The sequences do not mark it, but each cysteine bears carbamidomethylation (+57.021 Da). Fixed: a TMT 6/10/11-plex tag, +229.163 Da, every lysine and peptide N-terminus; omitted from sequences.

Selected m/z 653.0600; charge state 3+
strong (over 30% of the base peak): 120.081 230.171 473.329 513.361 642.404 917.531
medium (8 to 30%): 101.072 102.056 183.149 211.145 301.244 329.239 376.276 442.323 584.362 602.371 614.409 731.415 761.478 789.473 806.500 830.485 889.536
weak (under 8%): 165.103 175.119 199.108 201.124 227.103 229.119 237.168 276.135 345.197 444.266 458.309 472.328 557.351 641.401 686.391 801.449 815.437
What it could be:
* VLAEFQPLVEEPK (confidence 90%)
Chemical formula: C86[13C]8H151N17[15N]2O25
Calculated mass: 1956.1338 Da
Error: +12.5 ppm
Backbone bonds with an ion: 11 of 12
Source protein: Albumin (Alb, P07724)
Cleavage: one end was not made by the enzyme
Residues the ladder does not order: P7-L8
Peak assignments: 101.072 imm(Q), 102.056 imm(E), 120.081 imm(F), 183.149 internal PL-CO, 199.108 internal EP-CO, 201.124 internal VE-CO, 211.145 internal PL, 227.103 internal EP, 229.119 internal VE, 230.171 tag ion, 237.168 y2++, 276.135 internal FQ, 301.244 a1, 329.239 b1, 376.276 y1, 442.323 b2, 473.329 y2, 513.361 b3, 584.362 y3-H2O, 602.371 y3, 614.409 a4, 642.404 b4, 731.415 y4, 761.478 a5, 789.473 b5, 830.485 y5, 889.536 a6, 917.531 b6

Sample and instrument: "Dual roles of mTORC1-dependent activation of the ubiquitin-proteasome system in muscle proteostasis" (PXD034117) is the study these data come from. Taxon: Mus musculus. Experimental condition: material: skeletal muscle. Digestion of the proteins employed trypsin. Data acquired on Q Exactive HF.